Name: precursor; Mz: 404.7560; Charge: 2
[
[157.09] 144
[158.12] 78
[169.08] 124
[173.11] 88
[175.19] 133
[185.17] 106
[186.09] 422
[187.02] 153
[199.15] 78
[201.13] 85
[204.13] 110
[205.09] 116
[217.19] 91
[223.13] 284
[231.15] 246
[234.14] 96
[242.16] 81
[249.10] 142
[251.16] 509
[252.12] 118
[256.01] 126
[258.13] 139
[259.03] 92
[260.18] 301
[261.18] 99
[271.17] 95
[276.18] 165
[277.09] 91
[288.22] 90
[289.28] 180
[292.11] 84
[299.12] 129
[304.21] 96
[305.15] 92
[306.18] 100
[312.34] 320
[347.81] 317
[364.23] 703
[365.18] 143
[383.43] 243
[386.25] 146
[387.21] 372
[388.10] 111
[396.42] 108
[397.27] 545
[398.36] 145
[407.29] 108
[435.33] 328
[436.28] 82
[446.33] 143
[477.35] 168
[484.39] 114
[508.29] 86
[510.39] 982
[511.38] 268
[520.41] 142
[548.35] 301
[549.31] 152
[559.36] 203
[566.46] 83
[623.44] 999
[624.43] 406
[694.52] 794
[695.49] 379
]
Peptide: NALLHIK
Assignment confidence: high, 98%
Modifications: none
Calculated monoisotopic mass: 807.4967 Da
Matched intensity: 45%
Precursor neutral mass: 807.497 Da
Residues whose order the peaks leave open: I6-K7
Fragment assignments: y2 = 260.18 | y3 = 397.27 | y4 = 510.39 | y5 = 623.44 | y5 2+ = 312.34 | y6 = 694.52 | y6 2+ = 347.81 | b2 = 186.09 | b3 = 299.12 | y2-H2O = 242.16 | b2-NH3 = 169.08 | a3 = 271.17 | y3 iso1 = 398.36 | y4 iso1 = 511.38 | y5 iso1 = 624.43 | y6 iso1 = 695.49

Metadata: Sample conditions: organism: enrichment culture (Acetobacterium wieringae and Comamonas sp.); material: cells; medium: H2/bicarbonate minimal medium; treatment: isoprene; time: 10 days. Enzyme: trypsin. Acquisition: HCD on Orbitrap Fusion Lumos. Fragments were measured at unit resolution, so match them within 0.5 m/z.